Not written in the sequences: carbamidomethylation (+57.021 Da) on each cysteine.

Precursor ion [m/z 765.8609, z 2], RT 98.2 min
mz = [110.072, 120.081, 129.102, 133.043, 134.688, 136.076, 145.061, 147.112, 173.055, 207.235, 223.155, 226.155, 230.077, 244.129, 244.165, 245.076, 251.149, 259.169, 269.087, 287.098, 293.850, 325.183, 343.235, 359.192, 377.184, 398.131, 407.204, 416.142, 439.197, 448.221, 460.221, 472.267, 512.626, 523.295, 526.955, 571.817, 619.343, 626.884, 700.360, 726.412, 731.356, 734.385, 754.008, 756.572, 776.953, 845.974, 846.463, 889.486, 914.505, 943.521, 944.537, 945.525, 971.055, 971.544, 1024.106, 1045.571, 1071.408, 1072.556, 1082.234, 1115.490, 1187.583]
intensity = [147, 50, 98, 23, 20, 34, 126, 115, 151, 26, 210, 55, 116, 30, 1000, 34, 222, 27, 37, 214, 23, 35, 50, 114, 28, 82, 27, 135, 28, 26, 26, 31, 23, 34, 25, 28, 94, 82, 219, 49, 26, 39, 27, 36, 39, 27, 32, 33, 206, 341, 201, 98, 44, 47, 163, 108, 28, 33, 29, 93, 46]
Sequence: [+43.0058]-EGGGDEPLNFLDPK - 0.99
Modified residues: carbamylation on the N-terminus
Elemental formula: C66H99N17O25
Calculated mass: 1529.6998 Da
Precursor error: +4.9 ppm
Bonds covered: 12 of 13
Precursor neutral mass: 1529.707 Da
Order taken from the database: L8-N9
Peaks accounted for:
ion	m/z
F immonium	120.081
y(1)-H2O	129.102
a(1)	145.061
y(1)	147.112
b(1)	173.055
y(2)-H2O	226.155
b(2)	230.077
y(2)	244.165
DE internal	245.076
b(3)-H2O	269.087
b(3)	287.098
PLN internal	325.183
y(3)	359.192
y(4)	472.267
y(5)	619.343
PLNFLD internal	700.360
y(7)	846.463
y(8)	943.521
y(9)	1072.556
y(10)	1187.583

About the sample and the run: Sample origin: Homo sapiens. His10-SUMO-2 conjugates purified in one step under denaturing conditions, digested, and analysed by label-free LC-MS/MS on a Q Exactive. The sample: strain: U2OS; extract: His10-SUMO-2 conjugate purification (denaturing). The enzyme used for digestion was trypsin. Fragmentation mode: HCD.